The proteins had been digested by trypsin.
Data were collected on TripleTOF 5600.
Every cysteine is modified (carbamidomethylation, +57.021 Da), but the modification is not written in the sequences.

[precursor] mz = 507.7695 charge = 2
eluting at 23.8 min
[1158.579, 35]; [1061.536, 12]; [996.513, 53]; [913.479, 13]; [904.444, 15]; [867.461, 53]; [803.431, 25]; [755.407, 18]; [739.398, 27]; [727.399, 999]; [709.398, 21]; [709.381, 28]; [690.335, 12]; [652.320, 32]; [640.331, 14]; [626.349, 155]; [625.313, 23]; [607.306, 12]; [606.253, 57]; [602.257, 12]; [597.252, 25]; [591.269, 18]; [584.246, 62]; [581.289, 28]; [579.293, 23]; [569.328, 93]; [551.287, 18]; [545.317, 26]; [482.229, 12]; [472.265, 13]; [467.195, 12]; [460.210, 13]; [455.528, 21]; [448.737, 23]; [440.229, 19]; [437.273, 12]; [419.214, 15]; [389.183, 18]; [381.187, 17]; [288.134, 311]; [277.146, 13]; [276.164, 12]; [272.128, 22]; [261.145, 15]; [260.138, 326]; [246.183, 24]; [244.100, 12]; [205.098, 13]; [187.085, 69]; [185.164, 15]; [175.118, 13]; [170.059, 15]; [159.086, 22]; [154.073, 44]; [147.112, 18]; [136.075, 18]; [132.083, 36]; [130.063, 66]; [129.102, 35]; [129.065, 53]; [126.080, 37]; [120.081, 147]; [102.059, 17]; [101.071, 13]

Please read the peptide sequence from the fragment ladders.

Charge 2+ and m/z 507.7695 put the neutral mass of the precursor at 1013.524 Da.

Reading from the C-terminal end, the y series starts at water plus a proton (19.018):
y1 147.112: +128.094 = K
y2 246.183: +99.071 = V
y? 569.328: +323.145 = a gap that may be H + W (this step gives no order)
y? 626.349: +57.021 = G
y? 727.399: +101.050 = T
y? 913.479: +186.080 = W
Intact peptide (MH+) less the final y ion: 101.05 = T

b-ion ladder, read starting at the N-terminus, from a single proton (1.007):
b2 288.134: +287.127 = a gap that may be M + R, or T + W (this step gives no order)
b3 389.183: +101.049 = T

Reading, N- to C-terminus: TWTG<gap 323.145>VK (unresolved stretches are given as masses).

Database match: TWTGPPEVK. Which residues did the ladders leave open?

Gap 323.145 -> PPE (323.148)
Its calculated mass is 1013.518 Da, and the precursor gives 1013.524.

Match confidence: 99%
Peak annotations: 147.112 is y(1), 246.183 is y(2), 569.328 is y(5), 626.349 is y(6), 727.399 is y(7), 913.479 is y(8), 288.134 is b(2), 389.183 is b(3), 129.102 is y(1)-H2O, 276.164 is y(5)-H2O++, 709.381 is y(7)-H2O, 448.737 is y(8)-NH3++, 260.138 is a(2)